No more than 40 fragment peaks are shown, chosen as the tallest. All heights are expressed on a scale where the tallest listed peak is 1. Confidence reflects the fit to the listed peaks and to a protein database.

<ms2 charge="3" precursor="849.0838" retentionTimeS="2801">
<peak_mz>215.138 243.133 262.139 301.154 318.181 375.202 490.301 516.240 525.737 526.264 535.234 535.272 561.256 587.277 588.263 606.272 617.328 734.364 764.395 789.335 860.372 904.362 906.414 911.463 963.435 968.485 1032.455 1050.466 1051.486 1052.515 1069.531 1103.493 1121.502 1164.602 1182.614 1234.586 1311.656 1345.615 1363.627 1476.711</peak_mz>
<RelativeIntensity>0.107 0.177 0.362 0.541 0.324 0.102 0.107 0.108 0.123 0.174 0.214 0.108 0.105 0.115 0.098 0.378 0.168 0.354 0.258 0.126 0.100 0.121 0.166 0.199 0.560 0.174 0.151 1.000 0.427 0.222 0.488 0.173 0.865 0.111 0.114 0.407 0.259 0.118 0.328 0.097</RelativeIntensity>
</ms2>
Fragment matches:
262.139  y2 +DK
535.234  y5 +GTD
606.272  y6 +A
734.364  y7 +K
906.414  y9 +GD
963.435  y10 +G
1050.466  y11 +S
525.737  y11(2+)
1121.502  y12 +A
561.256  y12(2+)
1234.586  y13 +L
1363.627  y14 +E
1476.711  y15 +I
318.181  b2 +[+26.0157]-YK
375.202  b3 +G
617.328  b5 +LE
764.395  b6 +F
911.463  b7 +F
968.485  b8 +G
1069.531  b9 +T
535.272  b9(2+)
1182.614  b10 +I
1311.656  b11 +E
588.263  y6-H2O
1032.455  y11-H2O
1103.493  y12-H2O
1345.615  y14-H2O
301.154  b2-NH3
1052.515  b9-NH3
526.264  b9-H2O(2+)
1164.602  b10-H2O
215.138  int(TI)
243.133  int(LE)
Peptide call: [+26.0157]-YKGLEFFGTIELASGGDKAGTDDK
Estimated probability: 90%
Competing matches: none
Calculated mass: 2544.2384 Da
Bonds covered: 17 of 23
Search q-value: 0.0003
Protein match: Porin (Fjoh_1779, A5FJ03)
Precursor neutral mass: 2544.230 Da

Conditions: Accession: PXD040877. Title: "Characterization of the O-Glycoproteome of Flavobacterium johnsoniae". Organism of origin: Flavobacterium johnsoniae UW101. Sample details: strain: UW101; extract: SDS-PAGE gel bands, trypsin digest. Digestion protease: trypsin. Which instrument? Orbitrap Fusion Lumos.